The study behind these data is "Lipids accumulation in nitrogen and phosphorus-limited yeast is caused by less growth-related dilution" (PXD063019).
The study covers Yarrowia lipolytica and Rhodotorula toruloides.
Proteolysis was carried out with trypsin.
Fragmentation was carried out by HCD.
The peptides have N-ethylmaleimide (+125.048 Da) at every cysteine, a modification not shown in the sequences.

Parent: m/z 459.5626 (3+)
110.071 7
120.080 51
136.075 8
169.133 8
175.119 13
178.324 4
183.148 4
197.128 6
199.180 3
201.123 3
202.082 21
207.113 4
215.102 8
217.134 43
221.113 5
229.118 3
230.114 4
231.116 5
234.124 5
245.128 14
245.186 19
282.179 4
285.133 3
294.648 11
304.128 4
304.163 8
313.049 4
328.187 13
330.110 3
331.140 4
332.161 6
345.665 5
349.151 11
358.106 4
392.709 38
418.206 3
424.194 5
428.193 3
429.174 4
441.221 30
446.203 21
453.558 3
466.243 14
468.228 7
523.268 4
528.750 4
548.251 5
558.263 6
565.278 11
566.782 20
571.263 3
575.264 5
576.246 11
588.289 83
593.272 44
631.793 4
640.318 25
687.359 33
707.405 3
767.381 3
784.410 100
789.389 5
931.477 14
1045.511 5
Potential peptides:
1. PFSNFPVFHER	0.99
Modifications: none | Elemental formula: C66H89N17O16 | Precursor mass error: -1.0 ppm | Explained intensity: 85% | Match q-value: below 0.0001 | Residues the ladder does not order: none
Explained peaks: 110.07 [Imm-H]; 120.08 [Imm-F]; 169.13 [internal PV-CO]; 175.12 [y1+]; 197.13 [internal PV]; 202.08 [internal SN]; 217.13 [a2+]; 221.11 [y3++]; 245.13 [b2+]; 285.13 [internal FH]; 294.65 [y4++]; 304.16 [y2+]; 331.14 [internal FSN-H2O]; 332.16 [b3+]; 349.15 [internal FSN]; 392.71 [y6++]; 418.21 [a4+]; 424.19 [y3-NH3+]; 428.19 [b4-H2O+]; 429.17 [b4-NH3+]; 441.22 [y3+]; 446.20 [b4+]; 453.56 [precursor-H2O+++]; 466.24 [y7++]; 523.27 [y8++]; 528.75 [b9-NH3++]; 558.26 [y9-NH3++]; 565.28 [a5+]; 566.78 [y9++]; 571.26 [y4-NH3+]; 575.26 [b5-H2O+]; 576.25 [b5-NH3+]; 588.29 [y4+]; 593.27 [b5+]; 640.32 [y10++]; 687.36 [y5+]; 767.38 [y6-NH3+]; 784.41 [y6+]; 789.39 [b7+]; 931.48 [y7+]; 1045.51 [y8+]